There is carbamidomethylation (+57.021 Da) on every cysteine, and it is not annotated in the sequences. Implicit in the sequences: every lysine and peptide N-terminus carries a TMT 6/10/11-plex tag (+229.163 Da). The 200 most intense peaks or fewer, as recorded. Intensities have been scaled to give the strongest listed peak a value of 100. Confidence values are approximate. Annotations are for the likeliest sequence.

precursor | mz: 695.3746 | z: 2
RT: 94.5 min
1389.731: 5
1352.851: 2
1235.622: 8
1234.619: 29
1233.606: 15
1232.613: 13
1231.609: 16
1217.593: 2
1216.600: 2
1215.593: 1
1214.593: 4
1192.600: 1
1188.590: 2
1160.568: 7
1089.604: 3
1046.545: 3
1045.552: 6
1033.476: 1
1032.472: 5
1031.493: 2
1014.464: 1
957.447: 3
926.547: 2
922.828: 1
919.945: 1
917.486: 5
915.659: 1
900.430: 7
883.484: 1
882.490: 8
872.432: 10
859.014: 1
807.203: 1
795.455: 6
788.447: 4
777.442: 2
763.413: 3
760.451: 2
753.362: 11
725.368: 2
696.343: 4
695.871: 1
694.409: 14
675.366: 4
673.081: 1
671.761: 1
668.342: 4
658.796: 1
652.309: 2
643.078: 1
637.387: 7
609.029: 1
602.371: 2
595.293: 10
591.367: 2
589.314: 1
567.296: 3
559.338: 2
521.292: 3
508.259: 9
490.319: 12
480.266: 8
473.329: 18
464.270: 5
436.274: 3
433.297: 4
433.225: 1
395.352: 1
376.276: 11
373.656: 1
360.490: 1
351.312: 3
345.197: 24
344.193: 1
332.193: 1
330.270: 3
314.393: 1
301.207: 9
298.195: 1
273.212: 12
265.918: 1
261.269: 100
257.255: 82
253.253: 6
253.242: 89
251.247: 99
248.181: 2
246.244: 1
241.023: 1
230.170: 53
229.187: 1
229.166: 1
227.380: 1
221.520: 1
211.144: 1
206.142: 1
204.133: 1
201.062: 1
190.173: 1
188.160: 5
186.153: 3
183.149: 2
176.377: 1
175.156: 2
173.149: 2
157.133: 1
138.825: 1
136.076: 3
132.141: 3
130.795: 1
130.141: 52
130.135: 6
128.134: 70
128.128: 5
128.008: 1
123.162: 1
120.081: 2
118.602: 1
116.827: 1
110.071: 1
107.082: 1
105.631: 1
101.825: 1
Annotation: 128.134 tag reporter, 230.170 tag ion, 130.141 tag reporter, 345.197 b1, 490.319 y3, 376.276 y1, 753.362 b5, 872.432 a6, 595.293 b3, 508.259 b2, 882.490 y7, 480.266 a2, 900.430 b6, 637.387 y4, 130.135 tag reporter, 795.455 y6, 1045.552 y8, 128.128 tag reporter, 433.297 y2, 957.447 b7, 136.076 imm. Y, 567.296 a3, 725.368 a5, 777.442 y6-H2O, 120.081 imm. F, 1014.464 b8
Proposed sequence: DYSTGFGGK
Match confidence: 0.99
Competing matches: n/a
Mods: only the fixed ones
Molecular formula: C57[13C]8H98N12[15N]2O19
Theoretical neutral mass: 1388.7342 Da
Precursor error: +0.3 ppm
From protein: Cortactin (MGAL_10B060792, A0A8B6BP95)
Position in protein: 251-259
Order not shown by the fragments: T4-G5

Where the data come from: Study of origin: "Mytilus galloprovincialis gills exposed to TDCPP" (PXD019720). Species of origin: Mytilus galloprovincialis. Sample conditions: run type: fraction series; material: gills; mixed conditions: control, solvent control (acetone) and TDCPP 10 µg/L at 7 and 28 days; extract: high pH reversed-phase peptide fraction; fraction: fraction 5. Proteins were proteolysed with trypsin. The data come from LTQ Orbitrap Elite.